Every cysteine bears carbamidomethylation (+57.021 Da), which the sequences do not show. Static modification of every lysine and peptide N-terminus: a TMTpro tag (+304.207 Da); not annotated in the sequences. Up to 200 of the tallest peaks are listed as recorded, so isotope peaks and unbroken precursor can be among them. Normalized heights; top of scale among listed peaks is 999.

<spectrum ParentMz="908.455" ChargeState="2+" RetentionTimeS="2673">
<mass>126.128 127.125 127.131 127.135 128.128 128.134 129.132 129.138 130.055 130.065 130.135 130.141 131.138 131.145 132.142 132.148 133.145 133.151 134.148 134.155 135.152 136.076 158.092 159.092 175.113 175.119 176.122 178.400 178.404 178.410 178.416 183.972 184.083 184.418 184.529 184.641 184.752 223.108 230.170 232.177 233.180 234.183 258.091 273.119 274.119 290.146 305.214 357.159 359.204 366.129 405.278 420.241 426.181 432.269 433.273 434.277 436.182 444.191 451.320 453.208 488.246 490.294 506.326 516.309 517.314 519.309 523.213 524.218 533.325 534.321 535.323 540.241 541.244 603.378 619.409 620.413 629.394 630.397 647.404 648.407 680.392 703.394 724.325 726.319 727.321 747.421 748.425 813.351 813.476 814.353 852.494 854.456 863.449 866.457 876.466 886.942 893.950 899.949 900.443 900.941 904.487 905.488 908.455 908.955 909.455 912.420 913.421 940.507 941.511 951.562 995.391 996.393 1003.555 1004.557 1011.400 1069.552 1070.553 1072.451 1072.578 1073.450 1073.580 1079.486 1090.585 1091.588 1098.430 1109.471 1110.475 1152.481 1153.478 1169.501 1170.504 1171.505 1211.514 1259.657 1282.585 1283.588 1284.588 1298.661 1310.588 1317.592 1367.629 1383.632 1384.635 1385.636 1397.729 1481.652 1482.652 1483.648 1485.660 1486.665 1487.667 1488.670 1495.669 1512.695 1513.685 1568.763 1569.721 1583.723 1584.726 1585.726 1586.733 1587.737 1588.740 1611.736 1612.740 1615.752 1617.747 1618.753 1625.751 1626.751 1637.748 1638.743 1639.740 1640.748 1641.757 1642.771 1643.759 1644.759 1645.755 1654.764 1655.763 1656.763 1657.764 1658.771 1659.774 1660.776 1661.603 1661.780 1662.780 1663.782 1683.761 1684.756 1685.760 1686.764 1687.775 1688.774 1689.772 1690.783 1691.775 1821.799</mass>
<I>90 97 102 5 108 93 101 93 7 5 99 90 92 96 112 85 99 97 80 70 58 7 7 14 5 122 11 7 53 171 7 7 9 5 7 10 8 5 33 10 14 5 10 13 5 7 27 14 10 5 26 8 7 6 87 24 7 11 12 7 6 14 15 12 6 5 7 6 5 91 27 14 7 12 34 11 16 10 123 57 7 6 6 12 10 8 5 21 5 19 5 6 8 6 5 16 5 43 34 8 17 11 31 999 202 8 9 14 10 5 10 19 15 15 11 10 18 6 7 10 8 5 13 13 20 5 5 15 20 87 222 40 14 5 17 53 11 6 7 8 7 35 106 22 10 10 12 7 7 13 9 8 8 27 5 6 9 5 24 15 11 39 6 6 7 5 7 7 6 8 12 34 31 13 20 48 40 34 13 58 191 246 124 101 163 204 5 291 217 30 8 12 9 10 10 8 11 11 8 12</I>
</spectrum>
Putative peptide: QTLPCVSWSYDR [very high]
Chemical formula: C74[13C]7H123N19[15N]2O24S | Calculated mass: 1814.8946 Da | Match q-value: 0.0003 | Precursor neutral mass: 1814.895 Da
Peak labels: 175.119 -> y1 +R, 290.146 -> y2 +D, 453.208 -> y3 +Y, 540.241 -> y4 +S, 726.319 -> y5 +W, 813.351 -> y6 +S, 912.420 -> y7 +V, 1072.451 -> y8 +C, 1169.501 -> y9 +P, 1282.585 -> y10 +L, 1383.632 -> y11 +T, 433.273 -> b1 +Q, 534.321 -> b2 +T, 647.404 -> b3 +L, 904.487 -> b5 +PC, 1003.555 -> b6 +V, 1090.585 -> b7 +S, 158.092 -> y1-17, 273.119 -> y2-17, 436.182 -> y3-17, 523.213 -> y4-17, 1152.481 -> y9-17, 516.309 -> b2-18, 629.394 -> b3-18, 1072.578 -> b7-18, 405.278 -> a1, 506.326 -> a2, 619.409 -> a3, 908.455 -> precursor^2, 357.159 -> internal PCV, 366.129 -> internal SYD, 444.191 -> internal PCVS, 136.076 -> Imm-Y, 159.092 -> Imm-W, 305.214 -> intact tag, 126.128 -> reporter ion, 127.125 -> reporter ion, 127.131 -> reporter ion, 127.135 -> reporter ion, 128.128 -> reporter ion, 128.134 -> reporter ion, 129.132 -> reporter ion, 129.138 -> reporter ion, 130.135 -> reporter ion, 130.141 -> reporter ion, 131.138 -> reporter ion, 131.145 -> reporter ion, 132.142 -> reporter ion, 132.148 -> reporter ion, 133.145 -> reporter ion, 133.151 -> reporter ion, 134.148 -> reporter ion, 134.155 -> reporter ion, 135.152 -> reporter ion, 176.122 -> y1 isotope, 434.277 -> b1 isotope, 517.314 -> b2-18 isotope, 535.323 -> b2 isotope, 541.244 -> y4 isotope, 620.413 -> a3 isotope, 630.397 -> b3-18 isotope, 648.407 -> b3 isotope, 727.321 -> y5 isotope, 814.353 -> y6 isotope, 905.488 -> b5 isotope, 913.421 -> y7 isotope, 1004.557 -> b6 isotope, 1073.580 -> b7-18 isotope, 1091.588 -> b7 isotope, 1153.478 -> y9-17 isotope
Probable second peptide in the scan: DVIDEPIIEEPSR (2+), giving 359.204 -> y3, 488.246 -> y4, 519.309 -> b2, 747.421 -> b4, 876.466 -> b5, 940.507 -> y8, 1069.552 -> y9

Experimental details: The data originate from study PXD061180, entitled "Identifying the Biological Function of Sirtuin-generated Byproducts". Material from Homo sapiens was analysed. Sample details: strain: HCT116; material: cell lysate; extract: soluble fraction after 48-58 °C heat gradient; multiplexed treatments: water control, O-acetyl-ADP-ribose, ADP-ribose, nicotinamide, NAD, AMP (1 mM each). Peptides were generated by digestion with trypsin. Fragmentation was carried out by HCD, with Orbitrap Fusion Lumos as the instrument.